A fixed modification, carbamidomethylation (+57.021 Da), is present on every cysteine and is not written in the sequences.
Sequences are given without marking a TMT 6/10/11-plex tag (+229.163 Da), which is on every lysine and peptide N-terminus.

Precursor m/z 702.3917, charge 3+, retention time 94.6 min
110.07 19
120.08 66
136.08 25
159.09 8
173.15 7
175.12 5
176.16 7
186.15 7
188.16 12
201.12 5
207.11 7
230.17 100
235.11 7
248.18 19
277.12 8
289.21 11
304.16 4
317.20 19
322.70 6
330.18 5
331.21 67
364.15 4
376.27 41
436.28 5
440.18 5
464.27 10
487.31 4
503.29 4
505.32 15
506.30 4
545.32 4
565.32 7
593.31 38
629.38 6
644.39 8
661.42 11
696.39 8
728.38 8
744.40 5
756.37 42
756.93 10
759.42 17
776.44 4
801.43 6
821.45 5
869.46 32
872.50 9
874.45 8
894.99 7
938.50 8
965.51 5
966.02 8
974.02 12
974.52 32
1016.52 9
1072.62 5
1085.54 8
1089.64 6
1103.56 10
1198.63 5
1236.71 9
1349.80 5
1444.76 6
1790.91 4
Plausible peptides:
#1 SFEYLFSLIDREK (prob. 0.99)
Mods: only the fixed ones; Calculated mass: 2104.1610 Da; Precursor error: -3.7 ppm; Backbone bonds with an ion: 11 of 12; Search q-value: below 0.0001; Source protein: Kinesin-like protein KIF15 (Kif15, Q6P9L6); Taxon: Mus musculus; Precursor neutral mass: 2104.153 Da; Order not fixed by the main ion series: none
Fragment assignments: intact tag at 230.17, y3^2 at 331.21, imm(F) at 120.08, b4 at 756.37, y1 at 376.27, b3 at 593.31, b5 at 869.46, imm(Y) at 136.08, b1 at 317.20, y4-NH3 at 759.42, y2 at 505.32, a1 at 289.21, y3 at 661.42, b2 at 464.27, b7 at 1103.56, y10^2 at 756.93, y5-NH3 at 872.50, y8 at 1236.71, b6 at 1016.52, precursor-H2O^3 at 696.39, y3-NH3 at 644.39, int FE at 277.12, b7-H2O at 1085.54, a4 at 728.38, int FS-CO at 207.11, a3 at 565.32, int FS at 235.11, y12^2 at 894.99, y7 at 1089.64, y3-NH3^2 at 322.70, b10 at 1444.76, y7-NH3 at 1072.62, b8-H2O at 1198.63, int FEY at 440.18, int SL at 201.12, y9 at 1349.80, y11^2 at 821.45, a2 at 436.28, y2-H2O at 487.31, y4 at 776.44, y7^2 at 545.32

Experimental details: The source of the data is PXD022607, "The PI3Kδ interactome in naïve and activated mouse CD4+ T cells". Organism: Mus musculus. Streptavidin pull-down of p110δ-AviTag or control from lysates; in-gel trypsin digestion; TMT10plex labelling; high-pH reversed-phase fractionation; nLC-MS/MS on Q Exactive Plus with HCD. Sample details: material: CD4+ T cell blasts; extract: streptavidin affinity purification; mixed: p110δ-AviTag vs control pull-down, unstimulated vs TCR-stimulated. Digestion was done with trypsin. Acquisition: HCD on Q Exactive Plus.